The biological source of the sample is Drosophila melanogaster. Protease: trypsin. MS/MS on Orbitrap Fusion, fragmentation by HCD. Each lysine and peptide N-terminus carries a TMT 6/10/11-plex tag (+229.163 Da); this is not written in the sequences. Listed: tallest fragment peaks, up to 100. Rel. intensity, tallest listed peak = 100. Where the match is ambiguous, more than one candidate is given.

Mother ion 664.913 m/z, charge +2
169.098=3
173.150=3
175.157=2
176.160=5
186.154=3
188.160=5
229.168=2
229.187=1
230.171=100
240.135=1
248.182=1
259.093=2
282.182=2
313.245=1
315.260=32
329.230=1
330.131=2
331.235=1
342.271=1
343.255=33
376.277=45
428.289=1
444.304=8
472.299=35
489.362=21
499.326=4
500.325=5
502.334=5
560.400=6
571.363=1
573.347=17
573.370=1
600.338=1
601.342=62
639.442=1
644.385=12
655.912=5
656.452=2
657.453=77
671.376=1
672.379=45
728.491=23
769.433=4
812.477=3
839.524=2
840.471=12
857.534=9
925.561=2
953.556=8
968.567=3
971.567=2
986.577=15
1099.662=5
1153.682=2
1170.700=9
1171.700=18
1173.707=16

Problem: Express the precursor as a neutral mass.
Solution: M = (m/z − 1.00728) × 2 = 1327.811 Da.

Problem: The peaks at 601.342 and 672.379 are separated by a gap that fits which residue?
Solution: Measured gap 71.037 versus residue mass 71.037: a match to alanine (A).

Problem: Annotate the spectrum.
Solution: 376.277 is y1, 489.362 is y2, 560.400 is y3, 657.453 is y4, 329.230 is y4++, 728.491 is y5, 857.534 is y6, 986.577 is y7, 343.255 is b1, 472.299 is b2, 601.342 is b3, 672.379 is b4, 769.433 is b5, 840.471 is b6, 953.556 is b7, 639.442 is y4-H2O, 839.524 is y6-H2O, 968.567 is y7-H2O, 315.260 is a1, 444.304 is a2, 573.347 is a3, 644.385 is a4, 812.477 is a6, 925.561 is a7, 655.912 is precursor-H2O++, 169.098 is internal AP, 240.135 is internal APA, 259.093 is internal EE, 282.182 is internal PAL, 330.131 is internal EEA, 230.171 is cleaved tag

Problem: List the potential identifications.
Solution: IEEAPALK - 99%